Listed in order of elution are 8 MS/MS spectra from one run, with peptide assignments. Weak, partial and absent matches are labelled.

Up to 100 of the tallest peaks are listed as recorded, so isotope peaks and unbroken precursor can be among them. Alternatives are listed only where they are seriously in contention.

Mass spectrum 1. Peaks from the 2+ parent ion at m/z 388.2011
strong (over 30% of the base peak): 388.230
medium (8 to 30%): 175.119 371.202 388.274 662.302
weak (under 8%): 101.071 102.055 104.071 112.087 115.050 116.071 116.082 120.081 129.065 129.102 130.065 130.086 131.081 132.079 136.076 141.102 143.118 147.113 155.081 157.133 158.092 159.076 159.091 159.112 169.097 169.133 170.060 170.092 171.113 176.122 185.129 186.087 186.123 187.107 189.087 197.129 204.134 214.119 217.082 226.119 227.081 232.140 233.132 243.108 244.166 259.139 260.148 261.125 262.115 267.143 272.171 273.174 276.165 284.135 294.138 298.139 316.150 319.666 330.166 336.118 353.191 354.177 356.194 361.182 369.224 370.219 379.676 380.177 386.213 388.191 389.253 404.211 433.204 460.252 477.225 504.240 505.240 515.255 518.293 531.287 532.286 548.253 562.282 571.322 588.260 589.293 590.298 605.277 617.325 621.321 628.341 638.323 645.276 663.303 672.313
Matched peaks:
175.119	y1
433.204	y3
504.240	y4
617.325	y5
159.076	b2
158.092	y1-NH3
131.081	a2
244.166	a3
102.055	Imm-E
112.087	Imm-R-NH3
176.122	y1 M+1
505.240	y4 M+1
Match: SALAEER
Certainty: favoured

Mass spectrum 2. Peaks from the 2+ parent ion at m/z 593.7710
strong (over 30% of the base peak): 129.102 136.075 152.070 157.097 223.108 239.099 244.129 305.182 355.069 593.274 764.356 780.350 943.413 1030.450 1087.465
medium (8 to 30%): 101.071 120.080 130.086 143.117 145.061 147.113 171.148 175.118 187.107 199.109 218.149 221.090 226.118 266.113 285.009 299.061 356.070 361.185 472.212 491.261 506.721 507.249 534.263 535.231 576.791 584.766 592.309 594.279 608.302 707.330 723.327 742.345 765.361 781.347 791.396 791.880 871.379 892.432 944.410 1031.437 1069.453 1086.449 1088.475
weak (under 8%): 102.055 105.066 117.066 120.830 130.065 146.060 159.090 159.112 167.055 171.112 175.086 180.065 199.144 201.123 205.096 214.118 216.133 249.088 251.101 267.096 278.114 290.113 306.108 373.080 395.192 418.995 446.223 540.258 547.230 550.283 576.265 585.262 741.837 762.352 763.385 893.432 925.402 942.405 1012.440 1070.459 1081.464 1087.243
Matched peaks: none
Match: no peptide assigned

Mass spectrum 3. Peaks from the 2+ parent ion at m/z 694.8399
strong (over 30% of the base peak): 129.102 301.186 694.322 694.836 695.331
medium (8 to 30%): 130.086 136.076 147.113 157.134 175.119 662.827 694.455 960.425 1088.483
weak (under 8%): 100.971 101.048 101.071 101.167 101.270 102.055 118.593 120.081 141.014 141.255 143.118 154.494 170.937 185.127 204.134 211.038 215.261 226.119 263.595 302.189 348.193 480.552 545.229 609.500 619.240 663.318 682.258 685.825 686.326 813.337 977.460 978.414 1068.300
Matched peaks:
147.113	y1
204.134	y2
301.186	y3
619.240	b5
960.425	b8
1088.483	b9
129.102	y1-H2O
130.086	y1-NH3
226.119	b2-H2O
685.825	prec-H2O++
694.836	prec++
101.071	Imm-Q
102.055	Imm-E
302.189	y3 M+1
686.326	prec-H2O++ M+1
Match: KDEMDEVLQPGK
Certainty: probable
Monoisotopic mass: 1387.6653 Da

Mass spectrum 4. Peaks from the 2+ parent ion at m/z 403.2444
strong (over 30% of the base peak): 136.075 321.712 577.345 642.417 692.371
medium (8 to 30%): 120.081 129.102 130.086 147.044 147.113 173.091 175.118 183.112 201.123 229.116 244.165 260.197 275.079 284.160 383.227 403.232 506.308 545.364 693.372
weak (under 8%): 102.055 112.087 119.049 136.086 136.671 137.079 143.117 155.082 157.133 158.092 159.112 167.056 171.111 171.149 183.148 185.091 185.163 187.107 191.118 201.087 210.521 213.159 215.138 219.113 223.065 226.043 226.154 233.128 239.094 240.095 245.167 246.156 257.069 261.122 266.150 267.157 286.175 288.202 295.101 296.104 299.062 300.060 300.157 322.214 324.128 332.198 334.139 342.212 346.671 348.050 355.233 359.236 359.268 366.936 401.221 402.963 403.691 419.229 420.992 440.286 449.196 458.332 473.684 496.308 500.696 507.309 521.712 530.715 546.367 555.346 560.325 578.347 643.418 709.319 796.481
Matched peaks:
147.113	y1
260.197	y2
359.268	y3
458.332	y4
545.364	y5
642.417	y6
321.712	y6++
261.122	b2
129.102	y1-H2O
130.086	y1-NH3
233.128	a2
266.150	int PSV-H2O
284.160	int PSV
286.175	int SVV
383.227	int PSVV
496.308	int PSVVL
136.075	Imm-Y
137.079	Imm-Y M+1
322.214	y6++ M+1
546.367	y5 M+1
643.418	y6 M+1
Match: YPSVVLK
Certainty: probable
Monoisotopic mass: 804.4745 Da
From protein: Uncharacterized protein (AXG93_1130s1460, A0A176VHK2)
Likely also present: LDAFLAR, 2+, precursor 403.23. Ions: y1 175.118, b2 229.116, y2 246.156, b3 300.157, y3 359.236, y4 506.308, y5 577.345, y6 692.371

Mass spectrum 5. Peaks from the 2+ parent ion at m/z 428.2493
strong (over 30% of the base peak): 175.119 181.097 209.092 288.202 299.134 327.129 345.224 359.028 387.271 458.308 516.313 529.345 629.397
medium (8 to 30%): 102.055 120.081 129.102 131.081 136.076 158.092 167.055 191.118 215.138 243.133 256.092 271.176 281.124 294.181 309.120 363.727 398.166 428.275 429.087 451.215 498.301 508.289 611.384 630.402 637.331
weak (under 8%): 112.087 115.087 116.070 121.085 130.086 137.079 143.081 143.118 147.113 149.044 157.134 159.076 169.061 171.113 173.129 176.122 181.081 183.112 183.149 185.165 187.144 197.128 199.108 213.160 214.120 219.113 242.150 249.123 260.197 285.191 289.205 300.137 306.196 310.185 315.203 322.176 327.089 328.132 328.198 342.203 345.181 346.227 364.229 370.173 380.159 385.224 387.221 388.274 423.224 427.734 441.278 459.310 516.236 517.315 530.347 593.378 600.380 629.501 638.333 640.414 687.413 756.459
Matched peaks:
175.119	y1
288.202	y2
387.271	y3
516.313	y4
629.397	y5
315.203	y5++
363.727	y6++
158.092	y1-NH3
271.176	y2-NH3
498.301	y4-H2O
611.384	y5-H2O
306.196	y5-H2O++
209.092	b2-H2O
322.176	b3-H2O
451.215	b4-H2O
102.055	a1
199.108	a2
342.203	int LEV
112.087	Imm-R-NH3
176.122	y1 M+1
289.205	y2 M+1
364.229	y6++ M+1
388.274	y3 M+1
517.315	y4 M+1
630.402	y5 M+1
Match: EPLEVLR
Certainty: secure
Monoisotopic mass: 854.4862 Da
From protein: Nuclear pore complex protein Nup205 (AXG93_977s1120, A0A176WBF7)

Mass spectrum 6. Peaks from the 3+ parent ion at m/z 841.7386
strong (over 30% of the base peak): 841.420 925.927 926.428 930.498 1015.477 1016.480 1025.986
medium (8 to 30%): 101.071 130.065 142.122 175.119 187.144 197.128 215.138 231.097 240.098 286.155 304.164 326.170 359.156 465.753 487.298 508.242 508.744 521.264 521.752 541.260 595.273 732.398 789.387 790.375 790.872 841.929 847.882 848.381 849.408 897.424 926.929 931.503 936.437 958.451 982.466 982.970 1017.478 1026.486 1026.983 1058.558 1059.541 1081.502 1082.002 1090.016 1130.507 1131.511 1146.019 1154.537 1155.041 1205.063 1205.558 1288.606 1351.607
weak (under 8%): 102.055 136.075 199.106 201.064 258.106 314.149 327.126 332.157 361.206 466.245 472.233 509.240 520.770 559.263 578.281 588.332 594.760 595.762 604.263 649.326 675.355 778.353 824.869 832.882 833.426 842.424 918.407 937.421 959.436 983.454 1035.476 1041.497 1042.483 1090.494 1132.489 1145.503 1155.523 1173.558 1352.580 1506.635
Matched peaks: none
Match: none found

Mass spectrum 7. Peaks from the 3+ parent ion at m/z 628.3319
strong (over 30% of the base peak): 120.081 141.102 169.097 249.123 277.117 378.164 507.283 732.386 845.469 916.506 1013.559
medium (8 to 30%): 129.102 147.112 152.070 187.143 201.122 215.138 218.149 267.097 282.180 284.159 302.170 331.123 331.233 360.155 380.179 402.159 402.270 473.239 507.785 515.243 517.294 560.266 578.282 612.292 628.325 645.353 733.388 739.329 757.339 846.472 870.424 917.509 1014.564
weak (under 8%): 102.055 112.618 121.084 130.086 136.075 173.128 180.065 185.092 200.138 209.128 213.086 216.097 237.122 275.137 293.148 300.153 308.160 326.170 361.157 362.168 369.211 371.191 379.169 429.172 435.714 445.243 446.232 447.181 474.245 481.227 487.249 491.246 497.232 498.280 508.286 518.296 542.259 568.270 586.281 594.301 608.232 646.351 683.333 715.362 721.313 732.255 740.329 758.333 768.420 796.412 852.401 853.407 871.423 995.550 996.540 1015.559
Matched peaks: none
Match: no confident match

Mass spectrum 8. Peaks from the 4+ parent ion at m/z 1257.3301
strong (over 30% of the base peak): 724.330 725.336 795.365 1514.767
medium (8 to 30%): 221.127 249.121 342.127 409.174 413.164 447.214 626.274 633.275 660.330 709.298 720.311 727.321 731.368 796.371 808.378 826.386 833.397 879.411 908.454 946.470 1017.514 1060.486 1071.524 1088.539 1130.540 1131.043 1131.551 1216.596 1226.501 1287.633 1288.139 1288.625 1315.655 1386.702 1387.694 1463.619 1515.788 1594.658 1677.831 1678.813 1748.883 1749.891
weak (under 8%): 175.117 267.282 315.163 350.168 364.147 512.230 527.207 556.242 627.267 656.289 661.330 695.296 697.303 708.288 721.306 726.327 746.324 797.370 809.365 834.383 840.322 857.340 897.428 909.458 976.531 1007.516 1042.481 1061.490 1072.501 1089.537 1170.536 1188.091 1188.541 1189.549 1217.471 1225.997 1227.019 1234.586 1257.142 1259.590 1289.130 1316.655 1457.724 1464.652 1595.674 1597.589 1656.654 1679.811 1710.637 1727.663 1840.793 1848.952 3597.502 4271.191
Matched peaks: none
Match: no peptide assigned

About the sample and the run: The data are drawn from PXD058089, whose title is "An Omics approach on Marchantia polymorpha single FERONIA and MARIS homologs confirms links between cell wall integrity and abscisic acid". In terms of species, the sample is from Marchantia polymorpha. Conditions of this sample: run type: fraction series; material: thallus with rhizoids; pooled conditions: Tak-1, Tak-2, Mpfer-1, Mpmri-1; extract: strong cation exchange fractionation; fraction: SCX fraction 6. Peptides were generated by digestion with trypsin. Spectra were recorded on Q Exactive Plus using HCD fragmentation.